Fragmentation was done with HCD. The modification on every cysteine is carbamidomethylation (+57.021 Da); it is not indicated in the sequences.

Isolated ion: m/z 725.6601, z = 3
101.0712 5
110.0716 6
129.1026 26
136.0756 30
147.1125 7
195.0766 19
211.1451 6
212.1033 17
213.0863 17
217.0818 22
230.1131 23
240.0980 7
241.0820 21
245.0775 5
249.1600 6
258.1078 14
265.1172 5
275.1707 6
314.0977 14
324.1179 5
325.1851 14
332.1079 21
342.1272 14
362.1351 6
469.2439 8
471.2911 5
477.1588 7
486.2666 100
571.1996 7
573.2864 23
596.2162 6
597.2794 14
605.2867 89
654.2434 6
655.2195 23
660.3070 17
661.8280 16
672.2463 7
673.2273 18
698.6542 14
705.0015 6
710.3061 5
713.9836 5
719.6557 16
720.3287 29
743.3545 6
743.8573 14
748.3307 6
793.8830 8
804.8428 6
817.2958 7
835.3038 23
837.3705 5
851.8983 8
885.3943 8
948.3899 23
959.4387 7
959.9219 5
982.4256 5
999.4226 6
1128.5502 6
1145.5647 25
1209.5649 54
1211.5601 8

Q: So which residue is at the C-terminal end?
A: That is lysine (K).

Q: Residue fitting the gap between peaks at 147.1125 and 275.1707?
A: Subtraction gives 128.0582, which matches the residue mass of glutamine (Q) (128.0586).

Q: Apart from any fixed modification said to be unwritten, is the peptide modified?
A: Yep: oxidation on M13.

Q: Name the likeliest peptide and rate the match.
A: QETDDTYIPLNHM(ox)DPNQK
Assignment confidence: 0.99

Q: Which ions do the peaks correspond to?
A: 147.1125 (y1), 275.1707 (y2), 486.2666 (y4), 748.3307 (y6), 885.3943 (y7), 999.4226 (y8), 1209.5649 (y10), 605.2867 (y10++), 661.8280 (y11++), 743.3545 (y12++), 793.8830 (y13++), 959.4387 (y16++), 258.1078 (b2), 129.1026 (y1-H2O), 469.2439 (y4-NH3), 1145.5647 (y10-CH4SO), 573.2864 (y10-CH4SO++), 240.0980 (b2-H2O), 241.0820 (b2-NH3), 342.1272 (b3-NH3), 571.1996 (b5-H2O), 672.2463 (b6-H2O), 673.2273 (b6-NH3), 835.3038 (b7-H2O), 948.3899 (b8-H2O), 101.0712 (a1), 230.1131 (a2), 719.6557 (precursor-H2O+++), 211.1451 (int(IP)), 212.1033 (int(PN)), 213.0863 (int(DP)), 217.0818 (int(TD)), 265.1172 (int(TY)), 314.0977 (int(TDD-H2O)), 325.1851 (int(PLN)), 332.1079 (int(TDD)), 110.0716 (Imm-H), 136.0756 (Imm-Y)

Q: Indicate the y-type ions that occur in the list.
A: y1, y2, y4, y6, y7, y8, y10, y11, y12, y13 and y16.

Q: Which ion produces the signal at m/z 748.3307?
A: Assignment for m/z 748.3307: y6, i.e. the last 6 residues (MDPNQK), charge 1+.

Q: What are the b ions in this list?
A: b2.